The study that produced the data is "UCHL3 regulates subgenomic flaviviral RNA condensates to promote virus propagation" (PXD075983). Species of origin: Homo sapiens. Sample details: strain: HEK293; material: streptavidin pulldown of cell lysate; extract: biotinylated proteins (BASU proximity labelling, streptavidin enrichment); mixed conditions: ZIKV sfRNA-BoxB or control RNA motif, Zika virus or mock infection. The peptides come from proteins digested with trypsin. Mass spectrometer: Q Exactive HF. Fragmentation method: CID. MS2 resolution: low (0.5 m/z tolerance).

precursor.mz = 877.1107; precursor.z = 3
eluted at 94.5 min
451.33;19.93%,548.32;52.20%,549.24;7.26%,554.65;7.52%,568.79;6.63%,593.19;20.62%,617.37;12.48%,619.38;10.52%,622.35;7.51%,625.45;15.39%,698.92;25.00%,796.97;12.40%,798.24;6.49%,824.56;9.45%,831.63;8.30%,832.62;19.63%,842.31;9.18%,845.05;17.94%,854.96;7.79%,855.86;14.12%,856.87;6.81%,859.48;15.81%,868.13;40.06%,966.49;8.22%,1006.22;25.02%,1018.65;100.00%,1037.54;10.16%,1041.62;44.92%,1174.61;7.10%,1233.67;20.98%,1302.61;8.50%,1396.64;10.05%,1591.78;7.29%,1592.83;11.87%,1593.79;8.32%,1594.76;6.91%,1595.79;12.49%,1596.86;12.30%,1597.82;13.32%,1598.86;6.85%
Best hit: [TMTpro]-C[Carbamidomethyl]C[Carbamidomethyl]NHPYLFPVAAM[Oxidation]EAPK[TMTpro] (98%)
Formula: C105[13C]14H183N25[15N]4O31S3
Monoisotopic mass: 2628.3148 Da
Share of listed intensity explained: 51%
Cleavages seen: 7 of 16
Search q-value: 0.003
From protein: Chromodomain-helicase-DNA-binding protein 4 (CHD4, Q14839)
Residues: 1018-1034
Ion assignments:
y1	451.33
y2	548.32
y3	619.38
y6	966.49
y7	1037.54
y9	1233.67
y9++	617.37
b8	1396.64
b8++	698.92
b10	1592.83
b10++	796.97
b11++	832.62
b12++	868.13
b14++	1006.22
b15++	1041.62
y2 M+1	549.24
b10 M+1	1593.79